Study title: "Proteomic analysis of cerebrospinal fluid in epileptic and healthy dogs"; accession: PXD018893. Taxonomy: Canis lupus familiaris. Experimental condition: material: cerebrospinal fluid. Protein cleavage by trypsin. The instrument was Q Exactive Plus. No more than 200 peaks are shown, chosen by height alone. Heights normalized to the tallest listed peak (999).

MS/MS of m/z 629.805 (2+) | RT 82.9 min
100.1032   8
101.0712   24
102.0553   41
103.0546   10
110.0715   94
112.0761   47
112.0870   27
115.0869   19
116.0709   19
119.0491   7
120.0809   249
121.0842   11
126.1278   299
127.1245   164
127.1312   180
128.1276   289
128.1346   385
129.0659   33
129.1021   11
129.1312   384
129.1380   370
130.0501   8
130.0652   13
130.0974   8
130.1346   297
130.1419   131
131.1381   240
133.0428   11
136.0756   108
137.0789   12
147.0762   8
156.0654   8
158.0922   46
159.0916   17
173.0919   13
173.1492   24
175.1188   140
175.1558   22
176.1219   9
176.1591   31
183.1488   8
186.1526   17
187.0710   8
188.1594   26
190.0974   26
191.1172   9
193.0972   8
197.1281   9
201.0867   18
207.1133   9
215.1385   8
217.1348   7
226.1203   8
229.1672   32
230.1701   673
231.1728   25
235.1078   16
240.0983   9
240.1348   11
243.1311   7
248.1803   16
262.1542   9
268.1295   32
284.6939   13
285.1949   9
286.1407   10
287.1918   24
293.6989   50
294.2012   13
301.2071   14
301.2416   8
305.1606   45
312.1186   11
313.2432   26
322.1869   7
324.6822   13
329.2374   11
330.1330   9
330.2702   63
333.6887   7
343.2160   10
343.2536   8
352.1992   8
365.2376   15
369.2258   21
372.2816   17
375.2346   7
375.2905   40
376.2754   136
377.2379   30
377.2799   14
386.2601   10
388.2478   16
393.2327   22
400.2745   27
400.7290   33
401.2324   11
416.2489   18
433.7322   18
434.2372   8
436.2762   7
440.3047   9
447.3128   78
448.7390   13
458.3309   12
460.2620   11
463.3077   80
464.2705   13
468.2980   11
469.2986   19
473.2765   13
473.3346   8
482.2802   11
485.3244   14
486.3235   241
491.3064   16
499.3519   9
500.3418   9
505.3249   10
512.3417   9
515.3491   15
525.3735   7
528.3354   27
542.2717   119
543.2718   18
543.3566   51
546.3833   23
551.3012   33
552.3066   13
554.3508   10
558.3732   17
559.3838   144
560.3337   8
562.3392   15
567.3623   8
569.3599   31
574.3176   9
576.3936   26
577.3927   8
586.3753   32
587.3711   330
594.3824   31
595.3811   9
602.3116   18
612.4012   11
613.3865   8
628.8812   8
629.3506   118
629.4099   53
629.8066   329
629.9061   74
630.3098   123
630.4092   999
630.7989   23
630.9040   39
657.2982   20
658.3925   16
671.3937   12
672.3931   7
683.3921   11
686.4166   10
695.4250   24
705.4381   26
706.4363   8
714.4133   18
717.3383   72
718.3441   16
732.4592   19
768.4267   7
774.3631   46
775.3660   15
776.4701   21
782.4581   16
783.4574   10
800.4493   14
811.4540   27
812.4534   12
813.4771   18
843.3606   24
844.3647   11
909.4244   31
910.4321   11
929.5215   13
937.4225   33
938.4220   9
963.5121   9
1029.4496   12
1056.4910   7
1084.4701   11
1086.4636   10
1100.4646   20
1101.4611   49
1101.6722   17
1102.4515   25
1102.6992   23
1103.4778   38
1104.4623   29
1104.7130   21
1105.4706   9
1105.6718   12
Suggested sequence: [TMT6plex]-WGEDGYFR [0.99]
Mods: a TMT 6/10/11-plex tag on the N-terminus | Elemental formula: C56[13C]4H80N13[15N]O16 | Monoisotopic mass: 1257.5981 Da | Intensity explained: 51% | Bonds covered: 6 of 7 | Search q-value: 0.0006 | Observed mass: 1257.595 Da | Order not fixed by the main ion series: G2-E3
Assignments: 175.1188 y1, 322.1869 y2, 542.2717 y4, 657.2982 y5, 843.3606 y7, 416.2489 b1, 602.3116 b3, 717.3383 b4, 774.3631 b5, 937.4225 b6, 158.0922 y1-NH3, 305.1606 y2-NH3, 574.3176 a3, 909.4244 a6, 629.8066 prec++, 102.0553 immonium E, 112.0870 immonium R-NH3, 120.0809 immonium F, 136.0756 immonium Y, 159.0916 immonium W, 230.1701 cleaved tag, 126.1278 reporter, 127.1245 reporter, 127.1312 reporter, 128.1276 reporter, 128.1346 reporter, 129.1312 reporter, 129.1380 reporter, 130.1346 reporter, 130.1419 reporter, 131.1381 reporter, 121.0842 immonium F 13C, 137.0789 immonium Y 13C, 176.1219 y1 13C, 231.1728 cleaved tag 13C, 543.2718 y4 13C, 630.3098 prec++ 13C, 718.3441 b4 13C, 775.3660 b5 13C, 844.3647 y7 13C, 910.4321 a6 13C, 938.4220 b6 13C